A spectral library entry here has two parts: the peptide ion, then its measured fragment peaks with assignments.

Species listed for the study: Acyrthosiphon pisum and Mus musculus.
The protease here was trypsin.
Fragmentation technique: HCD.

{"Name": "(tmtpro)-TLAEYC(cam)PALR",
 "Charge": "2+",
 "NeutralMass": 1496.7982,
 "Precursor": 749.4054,
 "data": [[1342.687, 100], [1341.686, 83], [110.071, 27], [1340.683, 25], [136.076, 25, "imm. Y"], [1336.670, 24], [175.119, 22, "y1"], [779.387, 16, "y6"], [719.426, 16, "b4"], [201.123, 12], [1324.664, 12], [1092.552, 11, "y9"], [882.490, 11, "b5"], [169.134, 11], [1268.640, 10], [636.277, 10], [229.118, 10], [1042.521, 10, "b6"], [979.467, 10, "y8"], [230.170, 9], [305.215, 9, "cleaved tag"], [735.346, 9], [406.262, 8, "b1"], [439.267, 8, "y4-17"], [456.293, 8, "y4"], [1117.506, 8], [323.225, 8], [388.288, 7], [1193.599, 6], [712.916, 6], [1369.680, 6], [590.384, 6, "b3"], [968.444, 6], [197.129, 6], [1323.668, 6], [837.404, 5], [519.346, 5, "b2"], [1339.682, 5], [1230.589, 5], [178.053, 4], [908.429, 4, "y7"], [376.194, 4], [1504.669, 4], [158.092, 4, "y1-17"], [120.081, 4], [149.189, 4], [872.407, 4], [1014.527, 4, "a6"], [210.025, 4], [1030.473, 4], [1503.667, 3], [1298.660, 3], [451.320, 3], [149.078, 3], [169.097, 3], [271.177, 3, "y2-17"], [616.324, 3, "y5"], [902.424, 3], [690.335, 3], [116.071, 3], [663.363, 3], [1210.609, 3, "b8"], [161.092, 3], [329.128, 3, "int(C(cam)PA)"]]}
Conf.: 99%

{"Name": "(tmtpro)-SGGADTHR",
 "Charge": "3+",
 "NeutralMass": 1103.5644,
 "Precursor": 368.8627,
 "data": [[506.289, 100, "b3"], [175.119, 95, "y1"], [524.232, 91], [327.078, 84], [167.055, 77], [299.062, 75], [149.045, 63], [523.229, 55], [116.071, 52], [110.071, 49, "imm. H"], [185.165, 49], [528.252, 47, "y4"], [413.226, 46, "y3"], [449.268, 42, "b2"], [637.316, 35], [312.178, 33, "y2"], [281.051, 24], [207.117, 22, "y3^2+"], [305.214, 19, "cleaved tag"], [392.247, 18, "b1"], [577.325, 18, "b4"], [158.092, 17, "y1-17"], [525.227, 16], [156.593, 16, "y2^2+"], [160.043, 15], [478.294, 14, "a3"], [374.236, 14], [692.353, 13, "b5"], [510.241, 12, "y4-18"], [579.359, 12], [112.087, 11, "imm. R-17"], [599.289, 11, "y5"], [363.199, 11], [451.321, 11], [549.331, 11, "a4"], [264.629, 10, "y4^2+"], [115.021, 10], [210.026, 9], [713.332, 9, "y7"], [178.053, 9], [260.041, 8], [649.385, 8], [154.086, 8], [638.310, 8], [388.289, 8], [636.313, 8], [552.315, 8], [507.206, 8], [517.289, 7], [212.021, 7], [197.129, 7], [230.171, 7], [195.088, 7], [115.087, 6], [878.456, 6], [300.149, 6, "y5^2+"], [800.366, 6], [656.311, 6, "y6"], [239.114, 6], [157.108, 6, "y1-18"], [324.974, 6], [176.020, 6], [136.076, 6], [213.160, 6]]}
Conf.: 99%

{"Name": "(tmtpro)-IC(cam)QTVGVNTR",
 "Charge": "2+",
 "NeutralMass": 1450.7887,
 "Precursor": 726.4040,
 "data": [[1296.677, 100], [1295.674, 70], [1294.673, 34], [1290.660, 26], [1034.505, 23, "y9"], [1293.670, 13], [1222.633, 13], [418.298, 12, "b1"], [1279.654, 11], [175.119, 10, "y1"], [1278.653, 10], [963.525, 9, "b6"], [807.436, 8, "b4"], [178.053, 7], [390.304, 7, "a1"], [230.170, 7], [305.214, 6, "cleaved tag"], [1277.652, 6], [546.299, 6, "y5"], [874.474, 5, "y8"], [1147.589, 5], [746.415, 5, "y7"], [906.505, 5, "b5"], [706.388, 5, "b3"], [1323.669, 5], [645.368, 5, "y6"], [144.077, 4], [373.183, 4, "y3-17"], [1252.651, 4], [1062.594, 4, "b7"], [578.329, 4, "b2"], [1325.677, 4], [210.025, 4], [704.388, 4], [1251.648, 3], [143.966, 3], [1273.634, 3], [717.399, 2, "precursor-18^2+"], [789.426, 2, "b4-18"], [144.188, 2], [717.890, 2, "precursor-17^2+"], [276.167, 2, "y2"], [1322.668, 2], [1276.649, 2], [404.221, 2], [289.097, 2], [259.140, 2, "y2-17"], [110.071, 2], [1318.657, 2], [1219.625, 2], [158.092, 2, "y1-17"], [395.216, 2], [356.156, 2], [390.209, 2, "y3"], [1176.638, 2, "b8"], [888.495, 2, "b5-18"], [216.098, 2], [1250.645, 2], [1017.482, 2, "y9-17"], [372.133, 2], [112.087, 2, "imm. R-17"], [160.043, 1], [1204.615, 1], [1034.594, 1, "a7"]]}
Conf.: 99%

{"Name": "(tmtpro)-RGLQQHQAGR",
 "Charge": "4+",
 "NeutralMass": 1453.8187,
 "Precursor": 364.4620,
 "data": [[110.071, 100, "imm. H"], [393.223, 37], [628.379, 29], [175.119, 28, "y1"], [230.007, 24], [303.177, 19, "y3"], [348.935, 18], [430.275, 17], [468.793, 16], [305.214, 15, "cleaved tag"], [431.236, 14, "y4"], [444.272, 12, "b5^2+"], [210.025, 12], [280.112, 11], [468.292, 11], [120.081, 11], [136.076, 10], [600.384, 10], [614.346, 10], [232.141, 10, "y2"], [366.945, 9], [158.092, 9, "y1-17"], [112.087, 9, "imm. R-17"], [480.257, 8], [384.709, 8], [414.209, 8, "y4-17"], [388.757, 8], [380.244, 7, "b4^2+"], [466.757, 7], [388.288, 7], [295.692, 7], [285.688, 7], [178.053, 7], [263.085, 6], [451.320, 6], [472.324, 6], [267.133, 6], [115.087, 6], [413.226, 6, "y4-18"], [333.207, 5], [554.378, 5], [147.113, 5], [209.092, 5], [332.873, 5], [512.803, 5, "b6^2+"], [515.294, 5], [368.925, 5], [154.086, 4], [347.880, 4], [582.373, 4], [366.246, 4], [451.775, 4], [116.071, 4], [498.806, 4], [155.082, 4], [171.113, 4], [284.651, 4, "y5^2+"], [215.114, 4, "y2-17"], [143.118, 3], [156.077, 3], [207.117, 3], [590.377, 3], [543.300, 3], [350.225, 3]]}
Conf.: 99%

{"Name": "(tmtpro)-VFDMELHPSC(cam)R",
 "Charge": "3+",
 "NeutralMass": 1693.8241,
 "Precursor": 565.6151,
 "data": [[519.234, 100, "y4"], [110.071, 92, "imm. H"], [926.462, 47, "b5"], [666.378, 46, "b3"], [656.293, 23, "y5"], [797.420, 21, "b4"], [120.081, 20, "imm. F"], [404.283, 16, "b1"], [1039.546, 13, "b6"], [175.119, 12, "y1"], [451.320, 11], [769.376, 11, "y6"], [1291.557, 10, "y10"], [136.076, 10], [502.207, 10, "y4-17"], [305.215, 8, "cleaved tag"], [328.651, 7, "y5^2+"], [898.479, 7], [422.182, 6, "y3"], [551.353, 6, "b2"], [1043.528, 6], [230.170, 6], [1029.460, 6, "y8"], [388.288, 5], [755.859, 5], [251.150, 5, "int(LH)"], [550.388, 5], [501.224, 5, "y4-18"], [235.119, 4, "int(HP)"], [1144.488, 4, "y9"], [143.118, 4], [318.123, 4, "y2-17"], [171.113, 4], [376.288, 3, "a1"], [442.273, 3], [223.156, 3, "int(LH-28)"], [155.082, 3], [166.061, 3], [178.053, 3], [898.413, 3, "y7"], [405.155, 3, "y3-17"], [1011.549, 3, "a6"], [158.092, 3, "y1-17"], [548.373, 2], [210.025, 2], [261.090, 2, "int(ME)"], [254.150, 2], [263.103, 2, "int(FD)"], [112.087, 2, "imm. R-17"], [319.645, 2, "y5-18^2+"], [260.121, 2, "y4^2+"], [234.124, 2], [459.202, 2], [387.224, 2], [335.150, 2, "y2"], [548.337, 2], [519.209, 2], [404.225, 2], [248.070, 2, "int(SC(cam))"], [769.427, 2, "a4"], [665.376, 2], [638.282, 2, "y5-18"], [327.112, 2], [434.707, 2]]}
Conf.: 99%